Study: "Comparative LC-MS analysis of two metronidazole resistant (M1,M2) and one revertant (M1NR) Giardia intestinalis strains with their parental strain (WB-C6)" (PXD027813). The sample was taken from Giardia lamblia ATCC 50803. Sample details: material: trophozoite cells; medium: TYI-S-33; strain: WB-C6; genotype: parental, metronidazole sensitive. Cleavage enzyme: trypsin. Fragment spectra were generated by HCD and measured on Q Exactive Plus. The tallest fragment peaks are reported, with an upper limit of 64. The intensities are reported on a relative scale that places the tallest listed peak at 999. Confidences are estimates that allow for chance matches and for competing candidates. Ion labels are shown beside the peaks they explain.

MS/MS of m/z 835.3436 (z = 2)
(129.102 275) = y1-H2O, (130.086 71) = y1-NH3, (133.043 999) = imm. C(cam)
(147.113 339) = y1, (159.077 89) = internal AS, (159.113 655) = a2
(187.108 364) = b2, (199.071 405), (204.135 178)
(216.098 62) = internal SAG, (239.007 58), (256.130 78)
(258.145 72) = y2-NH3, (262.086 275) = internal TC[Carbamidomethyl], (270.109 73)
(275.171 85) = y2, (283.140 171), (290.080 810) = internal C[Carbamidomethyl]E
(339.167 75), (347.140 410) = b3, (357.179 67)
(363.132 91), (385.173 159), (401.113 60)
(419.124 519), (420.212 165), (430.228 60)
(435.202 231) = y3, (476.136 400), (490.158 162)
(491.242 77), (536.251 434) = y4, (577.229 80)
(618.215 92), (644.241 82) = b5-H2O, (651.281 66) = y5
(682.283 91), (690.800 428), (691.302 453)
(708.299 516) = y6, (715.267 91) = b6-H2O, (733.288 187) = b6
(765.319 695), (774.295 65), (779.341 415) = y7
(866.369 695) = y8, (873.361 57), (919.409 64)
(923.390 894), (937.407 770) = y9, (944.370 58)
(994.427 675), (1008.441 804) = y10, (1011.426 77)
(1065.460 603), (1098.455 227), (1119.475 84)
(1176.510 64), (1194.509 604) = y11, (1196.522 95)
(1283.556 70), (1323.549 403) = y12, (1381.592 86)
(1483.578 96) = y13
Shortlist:
1. SVC[Carbamidomethyl]EE[Carbamidomethyl]AASAGDTC[Carbamidomethyl]QK (70%)
Precursor neutral mass: 1668.673 Da